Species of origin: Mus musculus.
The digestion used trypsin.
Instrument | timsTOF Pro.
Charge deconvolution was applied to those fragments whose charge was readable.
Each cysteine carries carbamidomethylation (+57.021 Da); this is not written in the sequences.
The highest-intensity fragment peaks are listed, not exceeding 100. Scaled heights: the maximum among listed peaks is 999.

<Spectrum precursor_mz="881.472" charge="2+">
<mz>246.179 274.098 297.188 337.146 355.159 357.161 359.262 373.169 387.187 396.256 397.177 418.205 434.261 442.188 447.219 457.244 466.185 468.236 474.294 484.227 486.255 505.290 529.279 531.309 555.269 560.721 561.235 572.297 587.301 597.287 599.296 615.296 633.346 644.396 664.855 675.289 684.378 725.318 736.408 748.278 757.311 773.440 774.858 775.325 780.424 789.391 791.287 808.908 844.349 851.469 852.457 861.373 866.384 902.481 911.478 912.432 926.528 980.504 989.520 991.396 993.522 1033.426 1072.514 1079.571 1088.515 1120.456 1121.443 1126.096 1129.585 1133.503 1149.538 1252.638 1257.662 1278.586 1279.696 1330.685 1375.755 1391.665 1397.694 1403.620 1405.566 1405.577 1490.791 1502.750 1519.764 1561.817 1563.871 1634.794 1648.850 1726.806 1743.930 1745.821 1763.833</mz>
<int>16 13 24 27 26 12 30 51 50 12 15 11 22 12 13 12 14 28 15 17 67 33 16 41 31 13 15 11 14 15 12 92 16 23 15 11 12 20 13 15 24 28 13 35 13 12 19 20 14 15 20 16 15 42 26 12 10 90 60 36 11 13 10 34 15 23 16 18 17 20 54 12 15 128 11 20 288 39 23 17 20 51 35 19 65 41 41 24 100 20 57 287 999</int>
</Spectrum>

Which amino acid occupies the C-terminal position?
Lysine [K].

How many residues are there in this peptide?
17 residues in total.

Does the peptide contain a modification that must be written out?
No reportable modification.

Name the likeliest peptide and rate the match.
ISADPAKVEAFQASLSK
P(correct): 99%

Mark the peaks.
| m/z | ion |
|---|---|
| 355.159 | int ADPA |
| 387.187 | b4 |
| 418.205 | int AFQA |
| 434.261 | y4 |
| 505.290 | y5 |
| 555.269 | b6 |
| 633.346 | y6 |
| 780.424 | y7 |
| 851.469 | y8 |
| 911.478 | b9 |
| 980.504 | y9 |
| 1079.571 | y10 |
| 1129.585 | b11 |
| 1375.755 | y13 |
| 1397.694 | b14-H2O |
| 1490.791 | y14 |
| 1561.817 | y15 |
| 1648.850 | y16 |

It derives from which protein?
Phosphoglycerate kinase 2 (Pgk2, P09041), residues 140 to 156.

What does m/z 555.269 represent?
It is b6 at m/z 555.269: the first 6 residues (ISADPA), charge 1+.